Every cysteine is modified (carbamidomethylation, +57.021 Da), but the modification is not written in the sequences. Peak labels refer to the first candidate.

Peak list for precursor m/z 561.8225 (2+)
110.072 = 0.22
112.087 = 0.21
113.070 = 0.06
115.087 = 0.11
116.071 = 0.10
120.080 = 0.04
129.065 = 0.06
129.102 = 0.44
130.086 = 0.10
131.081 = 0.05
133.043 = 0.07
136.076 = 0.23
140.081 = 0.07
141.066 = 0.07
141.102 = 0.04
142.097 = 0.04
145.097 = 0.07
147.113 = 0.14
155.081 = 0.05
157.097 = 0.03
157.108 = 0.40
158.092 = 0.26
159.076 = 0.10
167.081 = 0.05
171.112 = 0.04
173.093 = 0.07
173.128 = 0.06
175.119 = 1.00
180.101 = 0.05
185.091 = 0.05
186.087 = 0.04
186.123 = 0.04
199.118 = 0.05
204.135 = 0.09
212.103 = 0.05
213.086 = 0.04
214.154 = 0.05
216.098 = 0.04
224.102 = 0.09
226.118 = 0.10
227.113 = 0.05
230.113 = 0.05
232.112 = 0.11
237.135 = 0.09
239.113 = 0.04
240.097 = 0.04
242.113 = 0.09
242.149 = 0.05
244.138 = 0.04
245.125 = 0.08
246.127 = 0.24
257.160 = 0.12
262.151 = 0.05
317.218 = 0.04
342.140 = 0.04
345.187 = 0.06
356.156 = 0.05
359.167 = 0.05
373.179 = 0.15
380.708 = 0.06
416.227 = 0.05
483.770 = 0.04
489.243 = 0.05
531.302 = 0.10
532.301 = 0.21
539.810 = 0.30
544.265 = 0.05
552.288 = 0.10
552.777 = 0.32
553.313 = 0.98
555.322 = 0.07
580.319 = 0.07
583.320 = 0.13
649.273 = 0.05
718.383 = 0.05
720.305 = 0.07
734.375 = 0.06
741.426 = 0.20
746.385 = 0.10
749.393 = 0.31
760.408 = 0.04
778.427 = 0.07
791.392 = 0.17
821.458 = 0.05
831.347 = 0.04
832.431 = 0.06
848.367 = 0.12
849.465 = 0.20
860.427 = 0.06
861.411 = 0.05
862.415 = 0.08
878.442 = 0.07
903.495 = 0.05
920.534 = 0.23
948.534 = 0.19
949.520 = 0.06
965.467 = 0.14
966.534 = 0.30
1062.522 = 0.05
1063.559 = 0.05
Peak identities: y1 +R (175.119), y7 (741.426), y9 +PQ (966.534), y9^2 (483.770), b5 (580.319), b7 +PT (778.427), b8 +A (849.465), b9 +V (948.534), y1-H2O (157.108), y1-NH3 (158.092), y2-NH3 (257.160), y9-NH3 (949.520), b2-NH3 (237.135), b7-H2O (760.408), b7-H2O^2 (380.708), b8-NH3 (832.431), b8-H2O^2 (416.227), a8 (821.458), a9 (920.534), prec-NH3^2 (553.313), Imm-R-NH3 (112.087)
Sequences that fit:
1. RPQPTPTAVR [confident]
Modifications: none
Formula: C48H83N17O14
Precursor mass error: -0.1 ppm
Cleavages seen: 6 of 9
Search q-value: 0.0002
Protein: BTB/POZ domain-containing protein KCTD15 (KCTD15, Q96SI1)

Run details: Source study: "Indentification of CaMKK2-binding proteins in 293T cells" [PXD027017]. Sample from Homo sapiens. Sample conditions: strain: HEK293T; material: cells; genotype: overexpression of Flag-CaMKK2; treatment: pull-down with bait Flag-CaMKK2; extract: anti-Flag immunoprecipitate. Proteins were proteolysed with trypsin. Mass spectrometer: Q Exactive. Fragmentation method: HCD.